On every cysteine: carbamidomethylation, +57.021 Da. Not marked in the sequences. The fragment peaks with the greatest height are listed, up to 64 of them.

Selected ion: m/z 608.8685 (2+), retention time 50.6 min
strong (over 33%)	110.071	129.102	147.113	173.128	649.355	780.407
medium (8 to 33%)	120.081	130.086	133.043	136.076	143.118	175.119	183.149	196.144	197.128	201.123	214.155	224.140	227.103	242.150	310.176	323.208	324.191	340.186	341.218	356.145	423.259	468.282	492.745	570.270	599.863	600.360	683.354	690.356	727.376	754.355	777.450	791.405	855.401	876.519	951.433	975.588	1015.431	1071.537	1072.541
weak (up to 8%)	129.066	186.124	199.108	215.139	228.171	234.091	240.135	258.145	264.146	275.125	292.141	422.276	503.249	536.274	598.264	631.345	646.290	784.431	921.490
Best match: QLVVKPEIYK - 99%
Modified residues: none
Formula: C58H97N13O15
Explained intensity: 45%
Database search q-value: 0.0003
Precursor neutral mass: 1215.722 Da
Peak annotations: 129.102 is y1-H2O; 130.086 is y1-NH3; 136.076 is imm. Y; 147.113 is y1; 214.155 is a2; 224.140 is b2-H2O; 242.150 is b2; 310.176 is y2; 323.208 is b3-H2O; 324.191 is b3-NH3; 340.186 is int PEI; 341.218 is b3; 422.276 is b4-H2O; 423.259 is y3; 468.282 is int KPEI; 503.249 is int PEIY; 599.863 is precursor-H2O^2+; 600.360 is precursor-NH3^2+; 631.345 is y5-H2O; 649.355 is y5; 777.450 is y6; 876.519 is y7; 975.588 is y8
Likely interfering peptide: GSIEEIHHPEEVPGHPIYTMR (4+), giving 175.119 is y1; 258.145 is b3; 570.270 is y4; 683.354 is y5; 780.407 is y6; 1071.537 is y9

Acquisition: Digest: trypsin. The mass spectrometer used was Orbitrap Exploris 480, with HCD as the fragmentation method.